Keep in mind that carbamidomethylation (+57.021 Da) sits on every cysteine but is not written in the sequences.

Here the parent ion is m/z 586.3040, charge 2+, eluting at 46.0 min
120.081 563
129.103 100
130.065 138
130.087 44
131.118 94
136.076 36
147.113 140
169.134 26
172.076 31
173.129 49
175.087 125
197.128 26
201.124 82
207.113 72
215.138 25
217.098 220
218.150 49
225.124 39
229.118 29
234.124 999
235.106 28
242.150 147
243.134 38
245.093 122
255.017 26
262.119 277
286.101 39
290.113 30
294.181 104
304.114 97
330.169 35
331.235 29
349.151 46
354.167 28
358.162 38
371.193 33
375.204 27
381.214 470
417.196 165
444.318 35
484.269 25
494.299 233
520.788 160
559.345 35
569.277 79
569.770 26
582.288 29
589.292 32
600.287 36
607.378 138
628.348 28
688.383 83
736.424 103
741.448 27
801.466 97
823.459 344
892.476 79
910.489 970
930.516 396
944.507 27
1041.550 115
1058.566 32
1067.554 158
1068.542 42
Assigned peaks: 120.081 immonium F | 129.103 y1-H2O | 130.087 y1-NH3 | 147.113 y1 | 173.129 internal-IS-CO | 201.124 internal-IS | 207.113 internal-FS-CO | 215.138 internal-EI-CO | 217.098 internal-FS-H2O | 225.124 internal-EI-H2O | 234.124 a2 | 235.106 internal-FS | 243.134 internal-EI | 245.093 b2-NH3 | 262.119 b2 | 286.101 internal-SSE-H2O | 294.181 y2 | 304.114 internal-SSE | 330.169 internal-SEI | 349.151 b3 | 381.214 y3 | 417.196 internal-SSEI | 494.299 y4 | 607.378 y5 | 736.424 y6 | 823.459 y7 | 892.476 y8-H2O | 910.489 y8
Possible identities:
1. NFSSEIISFK | 99%
Formula: C54H82N12O17
Precursor error: +1.2 ppm
Share of listed intensity explained: 70%
Species: Homo sapiens
Order taken from the database: N1-F2

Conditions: This sample is of Homo sapiens origin. Which fragmentation method? HCD.